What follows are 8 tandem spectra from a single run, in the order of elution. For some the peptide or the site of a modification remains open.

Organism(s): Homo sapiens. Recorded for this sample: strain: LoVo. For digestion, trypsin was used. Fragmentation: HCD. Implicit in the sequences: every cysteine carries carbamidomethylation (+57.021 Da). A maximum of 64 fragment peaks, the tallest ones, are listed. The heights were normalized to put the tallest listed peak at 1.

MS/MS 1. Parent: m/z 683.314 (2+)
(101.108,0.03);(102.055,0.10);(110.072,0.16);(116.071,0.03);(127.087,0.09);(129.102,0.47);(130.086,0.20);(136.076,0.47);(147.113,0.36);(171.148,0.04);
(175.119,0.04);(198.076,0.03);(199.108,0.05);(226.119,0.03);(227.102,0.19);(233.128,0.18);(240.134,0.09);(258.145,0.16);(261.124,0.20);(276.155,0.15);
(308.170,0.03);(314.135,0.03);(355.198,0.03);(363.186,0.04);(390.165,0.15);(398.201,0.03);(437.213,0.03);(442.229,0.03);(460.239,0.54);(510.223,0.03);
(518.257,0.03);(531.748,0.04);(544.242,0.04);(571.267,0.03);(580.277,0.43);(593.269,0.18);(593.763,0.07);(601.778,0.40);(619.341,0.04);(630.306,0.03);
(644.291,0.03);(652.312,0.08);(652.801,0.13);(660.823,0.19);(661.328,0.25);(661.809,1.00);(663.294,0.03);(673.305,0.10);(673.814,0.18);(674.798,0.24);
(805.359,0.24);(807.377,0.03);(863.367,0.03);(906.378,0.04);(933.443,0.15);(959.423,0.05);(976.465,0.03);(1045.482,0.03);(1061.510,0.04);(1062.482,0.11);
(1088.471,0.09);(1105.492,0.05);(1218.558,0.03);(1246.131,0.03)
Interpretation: (carb)-YPEKESEPSEK
Probability: 99%
Could also be: n/a
Calculated monoisotopic mass: 1364.6096 Da; Order not shown by the fragments: E5-E7
Fragment assignments: 460.24 -> y4, 129.10 -> y1-18, 136.08 -> immonium Y, 580.28 -> y10^2, 147.11 -> y1, 674.80 -> p-17^2, 805.36 -> y7, 130.09 -> y1-17, 258.15 -> y2-18, 276.16 -> y2, 933.44 -> y8, 1062.48 -> y9, 102.06 -> immonium E, 906.38 -> b7, 531.75 -> y9^2, 363.19 -> y3, 544.24 -> b4-17, 1045.48 -> y9-17, 314.14 -> SEP internal, 355.20 -> PEK internal, 571.27 -> y5-18, 101.11 -> immonium K, 442.23 -> y4-18

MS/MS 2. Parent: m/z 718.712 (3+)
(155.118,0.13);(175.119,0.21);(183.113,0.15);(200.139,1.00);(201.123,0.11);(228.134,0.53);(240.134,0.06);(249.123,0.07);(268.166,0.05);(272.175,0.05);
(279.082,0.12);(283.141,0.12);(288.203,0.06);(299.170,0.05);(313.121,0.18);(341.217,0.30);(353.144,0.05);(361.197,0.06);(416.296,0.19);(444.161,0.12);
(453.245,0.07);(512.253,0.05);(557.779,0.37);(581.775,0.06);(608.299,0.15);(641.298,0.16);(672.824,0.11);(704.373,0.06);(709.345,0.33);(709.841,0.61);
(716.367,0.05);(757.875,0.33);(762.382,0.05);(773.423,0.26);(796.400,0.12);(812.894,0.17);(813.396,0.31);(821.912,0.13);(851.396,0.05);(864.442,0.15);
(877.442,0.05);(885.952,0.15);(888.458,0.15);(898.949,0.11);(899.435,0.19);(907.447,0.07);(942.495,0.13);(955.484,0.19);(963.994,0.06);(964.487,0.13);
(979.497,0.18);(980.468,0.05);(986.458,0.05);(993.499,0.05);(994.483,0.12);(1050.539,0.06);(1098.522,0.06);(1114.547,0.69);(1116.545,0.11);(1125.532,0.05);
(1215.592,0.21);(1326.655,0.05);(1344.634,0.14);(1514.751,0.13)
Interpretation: (carb)-NILKQGIETPEDQNDLRK
Probability: 80%
Could also be: NILK(carb)QGIETPEDQNDLRK (prob. 15%)
Fragment assignments for the first candidate: 200.14 -> y3-17^2, 1114.55 -> y9, 557.78 -> y9^2, 757.88 -> y13^2, 813.40 -> y14-17^2, 773.42 -> y6, 1215.59 -> y10, 416.30 -> y3, 812.89 -> y14-18^2, 888.46 -> y7, 885.95 -> y15^2, 608.30 -> y10^2, 1344.63 -> y11, 942.50 -> y16^2, 821.91 -> y14^2, 1514.75 -> y13, 672.82 -> y11^2, 299.17 -> QGI internal, 877.44 -> y15-17^2

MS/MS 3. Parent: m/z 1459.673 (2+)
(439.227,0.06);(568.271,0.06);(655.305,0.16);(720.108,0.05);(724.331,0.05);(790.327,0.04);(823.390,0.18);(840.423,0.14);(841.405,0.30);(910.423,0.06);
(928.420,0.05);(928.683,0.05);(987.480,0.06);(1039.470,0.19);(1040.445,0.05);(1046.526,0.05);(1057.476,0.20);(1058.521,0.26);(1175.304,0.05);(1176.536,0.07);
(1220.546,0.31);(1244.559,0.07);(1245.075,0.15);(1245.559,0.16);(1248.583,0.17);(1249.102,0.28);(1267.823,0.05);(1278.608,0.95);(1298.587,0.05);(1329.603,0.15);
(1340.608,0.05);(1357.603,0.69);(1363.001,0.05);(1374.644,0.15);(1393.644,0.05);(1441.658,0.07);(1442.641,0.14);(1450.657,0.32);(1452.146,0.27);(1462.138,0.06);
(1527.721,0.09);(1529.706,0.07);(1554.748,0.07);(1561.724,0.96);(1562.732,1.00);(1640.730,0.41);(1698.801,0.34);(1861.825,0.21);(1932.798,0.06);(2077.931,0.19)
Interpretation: LSTEHSSVSEYHPADGYAFSSNIYTR
Probability: 99%
Could also be: n/a
Calculated monoisotopic mass: 2917.3155 Da; Order not shown by the fragments: L1-E4, S7-V8, P13-A14, G16-Y17, S20-I23, Y24-R26
Fragment assignments: 1562.73 -> y14 isotope, 1561.72 -> y14, 1278.61 -> y11, 1357.60 -> b12, 1640.73 -> b15, 1698.80 -> y15, 1450.66 -> p-18^2, 1220.55 -> b11, 841.41 -> b8, 1058.52 -> y9, 1861.83 -> y16, 1057.48 -> b10, 2077.93 -> y18, 1039.47 -> y18^2, 823.39 -> b8-18, 655.31 -> b6, 1329.60 -> a12, 840.42 -> y7, 1244.56 -> y22^2, 568.27 -> b5, 910.42 -> b9-18, 987.48 -> y8, 439.23 -> y3, 724.33 -> b7-18, 1393.64 -> y12, 928.42 -> b9

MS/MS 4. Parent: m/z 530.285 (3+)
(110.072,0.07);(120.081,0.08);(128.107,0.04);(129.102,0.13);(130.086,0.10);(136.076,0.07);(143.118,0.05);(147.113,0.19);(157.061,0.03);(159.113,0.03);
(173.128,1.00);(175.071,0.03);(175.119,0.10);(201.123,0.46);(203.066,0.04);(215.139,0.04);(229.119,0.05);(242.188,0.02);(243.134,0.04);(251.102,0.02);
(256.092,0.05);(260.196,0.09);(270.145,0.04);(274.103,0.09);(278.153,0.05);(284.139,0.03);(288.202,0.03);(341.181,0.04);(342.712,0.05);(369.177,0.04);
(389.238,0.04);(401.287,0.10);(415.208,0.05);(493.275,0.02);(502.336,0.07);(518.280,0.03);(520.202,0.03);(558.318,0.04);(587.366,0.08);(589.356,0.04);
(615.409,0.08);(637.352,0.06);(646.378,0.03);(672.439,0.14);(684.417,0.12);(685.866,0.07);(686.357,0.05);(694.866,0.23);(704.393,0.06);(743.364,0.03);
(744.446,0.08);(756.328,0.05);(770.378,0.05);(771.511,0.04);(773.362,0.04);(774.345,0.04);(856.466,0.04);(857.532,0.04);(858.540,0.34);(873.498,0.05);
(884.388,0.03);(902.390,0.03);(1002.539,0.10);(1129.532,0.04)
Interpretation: SLN(deam)GTIENLKEELK
Probability: 99%
Could also be: n/a
Calculated monoisotopic mass: 1587.8356 Da; Order not shown by the fragments: S1-L2, G4-T5, N8-L9
Fragment assignments: 173.13 -> a2, 201.12 -> b2, 694.87 -> y12^2, 147.11 -> y1, 129.10 -> y1-18, 130.09 -> y1-17, 1002.54 -> y8, 260.20 -> y2, 274.10 -> N(deam)GT internal, 685.87 -> y12-18^2, 637.35 -> y11^2, 256.09 -> N(deam)GT-18 internal, 229.12 -> LN(deam) internal, 873.50 -> y7, 686.36 -> y12-17^2, 558.32 -> y9^2, 215.14 -> TI internal, 243.13 -> IE internal, 389.24 -> y3, 646.38 -> y5, 518.28 -> y4, 242.19 -> y2-18

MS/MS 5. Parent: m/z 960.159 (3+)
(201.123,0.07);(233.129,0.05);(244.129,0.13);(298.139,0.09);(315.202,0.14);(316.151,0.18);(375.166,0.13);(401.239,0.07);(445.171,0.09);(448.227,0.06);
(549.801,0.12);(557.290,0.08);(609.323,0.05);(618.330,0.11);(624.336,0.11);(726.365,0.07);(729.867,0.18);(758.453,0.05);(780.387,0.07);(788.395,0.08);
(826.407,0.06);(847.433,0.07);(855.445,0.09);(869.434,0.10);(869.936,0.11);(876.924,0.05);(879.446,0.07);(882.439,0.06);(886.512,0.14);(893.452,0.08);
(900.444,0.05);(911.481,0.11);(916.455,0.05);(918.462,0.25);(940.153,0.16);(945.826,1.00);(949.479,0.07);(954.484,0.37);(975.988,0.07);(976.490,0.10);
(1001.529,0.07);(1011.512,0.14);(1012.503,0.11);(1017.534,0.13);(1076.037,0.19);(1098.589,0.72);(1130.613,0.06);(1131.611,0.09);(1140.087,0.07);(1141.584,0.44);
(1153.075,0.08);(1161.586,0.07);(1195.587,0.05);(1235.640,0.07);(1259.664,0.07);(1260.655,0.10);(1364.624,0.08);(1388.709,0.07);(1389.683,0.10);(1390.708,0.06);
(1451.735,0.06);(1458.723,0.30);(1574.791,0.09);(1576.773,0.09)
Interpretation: LSDLQK(carb)EAEKLESEHPDQAQAILSR
Probability: 60%
Could also be: (carb)-LSDLQKEAEKLESEHPDQAQAILSR (prob. 35%)
Fragment assignments for the first candidate: 1098.59 -> y10, 954.48 -> p-17^3, 1076.04 -> y19^2, 316.15 -> b3, 886.51 -> y8, 1011.51 -> y18^2, 549.80 -> y10^2, 618.33 -> y11^2, 911.48 -> y16^2, 976.49 -> y17^2 isotope, 298.14 -> b3-18, 1153.08 -> y20-17^2, 893.45 -> y23^3, 557.29 -> b5, 1161.59 -> y20^2, 201.12 -> b2, 847.43 -> y15^2, 726.37 -> y13^2, 1235.64 -> y11, 975.99 -> y17^2, 1001.53 -> y9, 1451.74 -> y13, 882.44 -> b15-17^2, 758.45 -> y7, 609.32 -> y11-18^2

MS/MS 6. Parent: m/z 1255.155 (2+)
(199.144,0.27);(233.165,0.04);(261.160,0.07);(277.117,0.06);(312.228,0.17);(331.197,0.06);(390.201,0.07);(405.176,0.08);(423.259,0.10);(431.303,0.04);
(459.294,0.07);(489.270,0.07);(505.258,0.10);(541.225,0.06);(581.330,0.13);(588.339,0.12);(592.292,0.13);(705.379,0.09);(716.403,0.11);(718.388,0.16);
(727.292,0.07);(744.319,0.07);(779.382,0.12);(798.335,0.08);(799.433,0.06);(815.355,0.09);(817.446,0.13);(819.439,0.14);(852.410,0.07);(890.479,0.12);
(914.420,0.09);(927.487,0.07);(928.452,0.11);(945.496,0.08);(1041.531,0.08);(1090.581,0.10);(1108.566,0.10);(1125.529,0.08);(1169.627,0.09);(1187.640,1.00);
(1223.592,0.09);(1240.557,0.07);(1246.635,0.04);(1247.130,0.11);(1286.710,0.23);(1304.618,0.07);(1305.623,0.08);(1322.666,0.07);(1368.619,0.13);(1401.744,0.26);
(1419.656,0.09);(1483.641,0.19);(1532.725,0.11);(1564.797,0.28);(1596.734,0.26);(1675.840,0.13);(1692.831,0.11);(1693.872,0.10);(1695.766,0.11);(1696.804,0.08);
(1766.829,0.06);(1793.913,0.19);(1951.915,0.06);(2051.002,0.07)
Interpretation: VVIFEQTQYDVPSLATHSAYLK
Probability: 99%
Could also be: n/a
Calculated monoisotopic mass: 2508.2900 Da; Order not shown by the fragments: S13-L14, S18-A19, Y20-K22
Fragment assignments: 1187.64 -> y11, 1564.80 -> y14, 199.14 -> b2, 1401.74 -> y13, 1286.71 -> y12, 1793.91 -> y16, 312.23 -> b3, 718.39 -> y6, 819.44 -> y7, 817.45 -> b7, 581.33 -> y5, 1675.84 -> y15-17, 890.48 -> y8, 588.34 -> b5, 716.40 -> b6, 1108.57 -> b9, 1090.58 -> y10, 423.26 -> y3, 1223.59 -> b10, 1169.63 -> y11-18, 945.50 -> b8, 1305.62 -> b11-17, 405.18 -> FEQ internal, 489.27 -> VIFE internal, 261.16 -> IF internal, 2051.00 -> y18, 1322.67 -> b11, 927.49 -> b8-18, 390.20 -> IFE internal, 459.29 -> b4, 799.43 -> b7-18, 277.12 -> FE internal, 431.30 -> a4, 1246.64 -> p-17^2, 233.17 -> IF-28 internal

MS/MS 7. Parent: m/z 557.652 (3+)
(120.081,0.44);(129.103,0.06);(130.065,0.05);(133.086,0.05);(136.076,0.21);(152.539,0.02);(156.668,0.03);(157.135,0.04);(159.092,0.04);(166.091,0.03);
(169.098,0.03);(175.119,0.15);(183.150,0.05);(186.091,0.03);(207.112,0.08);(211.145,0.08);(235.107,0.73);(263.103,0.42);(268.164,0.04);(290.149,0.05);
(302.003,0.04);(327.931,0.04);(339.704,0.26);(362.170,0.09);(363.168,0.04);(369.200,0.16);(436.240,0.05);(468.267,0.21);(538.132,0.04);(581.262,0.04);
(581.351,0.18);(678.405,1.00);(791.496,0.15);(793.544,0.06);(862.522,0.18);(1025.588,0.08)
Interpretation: (carb)-DFVLKYALPLVGHR
Probability: 65%
Could also be: DFVLK(carb)YALPLVGHR (prob. 35%)
Fragment assignments for the first candidate: 678.41 -> y6, 235.11 -> YA internal, 120.08 -> immonium F, 339.70 -> y6^2, 136.08 -> immonium Y, 468.27 -> y4, 581.35 -> y5, 862.52 -> y8, 369.20 -> y3, 175.12 -> y1, 791.50 -> y7, 1025.59 -> y9, 211.15 -> LP internal, 207.11 -> YA-28 internal, 183.15 -> LP-28 internal

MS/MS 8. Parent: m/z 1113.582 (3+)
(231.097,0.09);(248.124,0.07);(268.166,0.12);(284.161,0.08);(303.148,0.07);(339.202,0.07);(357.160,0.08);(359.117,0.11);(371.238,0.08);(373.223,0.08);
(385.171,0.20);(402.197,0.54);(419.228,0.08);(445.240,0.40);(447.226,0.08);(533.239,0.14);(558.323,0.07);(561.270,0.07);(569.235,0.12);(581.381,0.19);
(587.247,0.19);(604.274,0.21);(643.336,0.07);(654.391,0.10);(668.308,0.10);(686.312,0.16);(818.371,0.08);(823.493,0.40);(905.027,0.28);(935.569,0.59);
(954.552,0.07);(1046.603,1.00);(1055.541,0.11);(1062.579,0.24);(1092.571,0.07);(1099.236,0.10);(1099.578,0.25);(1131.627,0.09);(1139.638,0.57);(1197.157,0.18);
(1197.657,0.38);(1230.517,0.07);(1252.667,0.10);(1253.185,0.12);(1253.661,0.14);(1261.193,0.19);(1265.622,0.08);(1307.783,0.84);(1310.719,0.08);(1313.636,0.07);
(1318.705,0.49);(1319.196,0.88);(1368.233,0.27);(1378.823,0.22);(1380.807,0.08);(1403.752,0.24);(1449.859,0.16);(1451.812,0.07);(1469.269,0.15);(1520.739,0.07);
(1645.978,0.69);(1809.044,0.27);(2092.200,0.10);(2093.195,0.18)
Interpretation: (carb)-TEKMAVDQDWPSVYPVAAPFKPSAVPLPVR
Probability: 95%
Could also be: n/a
Calculated monoisotopic mass: 3337.7169 Da; Order not shown by the fragments: T1-K3, P11-S12, P15-V16, P19-K21, P22-V25, P26-L27, P28-R30
Fragment assignments: 1046.60 -> y20^2, 1319.20 -> y24^2 isotope, 1307.78 -> y12, 1645.98 -> y16, 935.57 -> y9, 1139.64 -> y21^2, 402.20 -> b3, 1318.71 -> y24^2, 823.49 -> y16^2, 1197.66 -> y22^2 isotope, 905.03 -> y17^2, 1368.23 -> y25^2, 1809.04 -> y17, 1403.75 -> y26^2, 1378.82 -> y13, 604.27 -> b5, 385.17 -> b3-17, 1261.19 -> y23^2, 581.38 -> y5, 587.25 -> b5-17, 2093.20 -> y20 isotope, 1197.16 -> y22^2, 686.31 -> b6-17, 1449.86 -> y14, 1469.27 -> y27^2, 533.24 -> b4, 268.17 -> PVA internal, 359.12 -> DQD internal, 654.39 -> y12^2, 1252.67 -> y23-17^2, 2092.20 -> y20, 818.37 -> b7, 284.16 -> PSV internal, 447.23 -> PSVY internal, 373.22 -> PFK internal, 371.24 -> y3, 1230.52 -> b10-17, 954.55 -> y18^2, 339.20 -> PVAA internal